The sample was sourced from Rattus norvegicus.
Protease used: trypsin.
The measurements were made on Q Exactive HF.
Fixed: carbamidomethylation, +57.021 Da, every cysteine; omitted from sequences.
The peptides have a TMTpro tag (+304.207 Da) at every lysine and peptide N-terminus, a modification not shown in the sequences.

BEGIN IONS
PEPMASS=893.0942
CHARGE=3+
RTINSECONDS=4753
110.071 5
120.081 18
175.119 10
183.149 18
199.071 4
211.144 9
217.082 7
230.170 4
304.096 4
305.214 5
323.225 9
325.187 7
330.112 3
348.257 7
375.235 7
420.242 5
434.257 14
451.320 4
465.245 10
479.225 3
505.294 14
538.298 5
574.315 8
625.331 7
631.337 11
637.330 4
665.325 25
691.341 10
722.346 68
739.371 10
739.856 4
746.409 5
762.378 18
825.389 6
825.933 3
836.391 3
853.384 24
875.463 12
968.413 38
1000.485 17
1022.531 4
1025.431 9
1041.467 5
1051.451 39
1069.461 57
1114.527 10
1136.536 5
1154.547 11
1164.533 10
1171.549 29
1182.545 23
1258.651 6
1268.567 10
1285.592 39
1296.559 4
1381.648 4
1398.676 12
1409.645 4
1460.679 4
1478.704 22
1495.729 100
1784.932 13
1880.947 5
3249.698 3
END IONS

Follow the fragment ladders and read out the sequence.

Precursor neutral mass is 2676.261 Da (m/z 893.0942, charge state 3+).

Take water plus a proton (19.018) as the start and read the y series from the C-terminus:
y1 175.119: +156.101 = R
y3 375.235: +200.116 = a gap, perhaps L/I + S, or T + V
y4 538.298: +163.063 = Y
y5 625.331: +87.033 = S
y6 739.371: +114.040 = N
y8 1000.485: +261.114 = a gap, perhaps F + N
y9 1114.527: +114.042 = N
y10 1171.549: +57.022 = G
y11 1285.592: +114.043 = N
y12 1398.676: +113.084 = L/I
y13 1495.729: +97.053 = P
Gap from the last y ion to MH+: 1181.54 = an open gap

b series, N-terminal residue first, counted from a proton (1.007):
b1 434.257: +433.250 = E with the terminal +304.21
b2 505.294: +71.037 = A
b3 665.325: +160.031 = C(+57.02)
b4 722.346: +57.021 = G
b5 853.384: +131.038 = M
b6 968.413: +115.029 = D
b7 1069.461: +101.048 = T
b8 1182.545: +113.084 = L/I

From these steps alone: EACGMDTLPLNGN[261.114 Da]NSY[200.116 Da]R. Leu and Ile weigh the same, so both are written L.

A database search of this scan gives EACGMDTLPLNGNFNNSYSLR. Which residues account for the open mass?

261.114 = FN (calculated 261.111)
200.116 = SL (calculated 200.116)
Total: 2676.260 Da calculated, 2676.261 Da from the precursor.

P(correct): 99%
Identified fragments: 1495.729: y13+; 722.346: b4+; 1069.461: b7+; 1285.592: y11+; 1051.451: b7-H2O+; 968.413: b6+; 1171.549: y10+; 665.325: b3+; 853.384: b5+; 1182.545: b8+; 1478.704: y13-NH3+; 120.081: immonium F; 183.149: internal-LP-CO; 1000.485: y8+; 505.294: b2+; 434.257: b1+; 1398.676: y12+; 1154.547: a8+; 1268.567: y11-NH3+; 739.371: y6+; 1164.533: b8-H2O+; 1114.527: y9+; 175.119: y1+; 211.144: internal-LP; 217.082: internal-DT; 625.331: y5+; 325.187: internal-PLN; 375.235: y3+; 825.389: a5+; 305.214: whole tag; 1041.467: a7+; 538.298: y4+; 304.096: internal-GMD; 739.856: y13-NH3++; 199.071: internal-DT-H2O; 637.330: a3+; 1381.648: y12-NH3+; 836.391: y7-NH3+